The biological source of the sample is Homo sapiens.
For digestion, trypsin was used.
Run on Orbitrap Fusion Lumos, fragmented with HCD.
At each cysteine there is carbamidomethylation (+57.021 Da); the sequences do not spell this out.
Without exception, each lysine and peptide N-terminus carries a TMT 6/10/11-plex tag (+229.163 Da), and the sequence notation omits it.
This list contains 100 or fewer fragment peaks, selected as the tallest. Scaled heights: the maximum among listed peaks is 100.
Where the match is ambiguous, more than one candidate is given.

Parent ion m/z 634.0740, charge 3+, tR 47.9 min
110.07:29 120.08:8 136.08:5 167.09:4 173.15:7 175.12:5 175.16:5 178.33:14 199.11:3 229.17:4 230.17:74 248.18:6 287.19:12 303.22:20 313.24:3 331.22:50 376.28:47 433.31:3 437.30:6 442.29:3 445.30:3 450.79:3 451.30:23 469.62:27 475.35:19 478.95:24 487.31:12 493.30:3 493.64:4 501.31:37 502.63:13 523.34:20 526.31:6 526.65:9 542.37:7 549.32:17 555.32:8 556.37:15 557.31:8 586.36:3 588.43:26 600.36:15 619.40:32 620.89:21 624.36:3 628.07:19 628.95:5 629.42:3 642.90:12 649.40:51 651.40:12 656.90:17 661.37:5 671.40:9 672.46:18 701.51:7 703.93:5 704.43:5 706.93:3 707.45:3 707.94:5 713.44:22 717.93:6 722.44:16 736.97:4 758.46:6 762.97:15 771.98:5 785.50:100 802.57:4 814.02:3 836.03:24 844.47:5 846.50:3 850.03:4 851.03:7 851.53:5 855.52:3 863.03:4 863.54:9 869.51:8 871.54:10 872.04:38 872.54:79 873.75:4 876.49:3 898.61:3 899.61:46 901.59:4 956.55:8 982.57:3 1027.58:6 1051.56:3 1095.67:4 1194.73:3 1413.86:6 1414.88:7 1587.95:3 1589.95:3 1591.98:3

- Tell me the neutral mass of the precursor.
  Computed: 1899.200 Da. Method: (m/z − 1.00728) × 3.

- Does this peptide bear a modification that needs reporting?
  Modifications to report: none.

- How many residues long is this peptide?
  It has 11 residues.

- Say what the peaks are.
  376.28 [y1]; 475.35 [y2]; 588.43 [y3]; 701.51 [y4]; 802.57 [y5]; 899.61 [y6]; 672.46 [y8^2]; 736.97 [y9^2]; 785.50 [y10^2]; 331.22 [b1]; 557.31 [b3]; 501.31 [b5^2]; 600.36 [b7^2]; 656.90 [b8^2]; 713.44 [b9^2]; 762.97 [b10^2]; 704.43 [b9-H2O^2]; 303.22 [a1]; 628.07 [parent-H2O^3]; 556.37 [int. KPT]; 671.40 [int. PESK]; 230.17 [cleaved tag]

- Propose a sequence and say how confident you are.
  TPESKPTILVK - 99%

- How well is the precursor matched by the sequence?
  The expected m/z is 634.0744, making the error -0.6 ppm.

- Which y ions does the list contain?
  y1, y2, y3, y4, y5, y6, y8, y9 and y10.

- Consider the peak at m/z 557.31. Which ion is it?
  Ion b3 is the peak at m/z 557.31: the first 3 residues (TPE), charge 1+.

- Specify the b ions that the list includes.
  b1, b3, b5, b7, b8, b9 and b10.